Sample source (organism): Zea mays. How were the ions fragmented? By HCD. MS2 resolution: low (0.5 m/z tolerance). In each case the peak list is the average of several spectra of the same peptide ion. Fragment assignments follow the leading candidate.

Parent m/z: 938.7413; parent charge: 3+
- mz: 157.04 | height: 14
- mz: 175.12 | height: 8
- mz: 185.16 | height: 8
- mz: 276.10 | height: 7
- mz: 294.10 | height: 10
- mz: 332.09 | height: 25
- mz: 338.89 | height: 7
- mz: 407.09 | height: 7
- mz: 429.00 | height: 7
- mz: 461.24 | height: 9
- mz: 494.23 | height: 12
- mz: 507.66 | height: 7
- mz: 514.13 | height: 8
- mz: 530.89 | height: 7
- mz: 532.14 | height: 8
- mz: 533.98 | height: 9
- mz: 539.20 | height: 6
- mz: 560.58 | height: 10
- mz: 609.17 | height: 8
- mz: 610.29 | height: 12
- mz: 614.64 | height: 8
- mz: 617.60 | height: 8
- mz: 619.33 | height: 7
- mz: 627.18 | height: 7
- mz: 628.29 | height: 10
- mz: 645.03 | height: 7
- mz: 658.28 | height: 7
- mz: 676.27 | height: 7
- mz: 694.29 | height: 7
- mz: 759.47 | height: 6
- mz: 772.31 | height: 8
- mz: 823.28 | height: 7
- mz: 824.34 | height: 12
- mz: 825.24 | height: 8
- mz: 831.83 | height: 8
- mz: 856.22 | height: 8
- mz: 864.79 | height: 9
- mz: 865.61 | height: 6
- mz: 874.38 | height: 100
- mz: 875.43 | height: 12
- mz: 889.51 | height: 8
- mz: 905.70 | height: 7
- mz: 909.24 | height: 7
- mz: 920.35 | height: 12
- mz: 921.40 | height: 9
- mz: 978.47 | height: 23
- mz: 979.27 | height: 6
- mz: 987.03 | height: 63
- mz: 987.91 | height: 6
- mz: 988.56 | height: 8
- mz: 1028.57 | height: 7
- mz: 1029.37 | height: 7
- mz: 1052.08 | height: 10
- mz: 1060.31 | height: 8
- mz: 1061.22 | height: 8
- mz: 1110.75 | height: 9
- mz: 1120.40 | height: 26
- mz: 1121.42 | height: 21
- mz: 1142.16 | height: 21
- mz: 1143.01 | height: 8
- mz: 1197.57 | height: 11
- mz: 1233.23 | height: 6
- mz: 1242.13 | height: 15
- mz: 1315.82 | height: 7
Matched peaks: 157.04 = a2 or y1-H2O, 175.12 = y1, 185.16 = b2, 332.09 = b3, 514.13 = b5-H2O, 532.14 = b5, 533.98 = y4, 560.58 = y9++, 610.29 = y10++, 658.28 = y17+++, 694.29 = y12-H2O++, 772.31 = y6, 824.34 = y14++, 909.24 = y7, 987.03 = y17++, 1060.31 = y18++, 1120.40 = y9, 1121.42 = y9 isotope, 1142.16 = y19++, 1197.57 = y20-H2O++, 1242.13 = y21++, 1315.82 = y22++
Possible identities: {"AIM(+15.99)AQ(+0.98)YM(+15.99)PLDNQGEVPNHTHDEDR": "45%", "AIM(+15.99)AQYM(+15.99)PLDN(+0.98)QGEVPNHTHDEDR": "30%", "AIM(+15.99)AQYM(+15.99)PLDNQ(+0.98)GEVPNHTHDEDR": "20%"}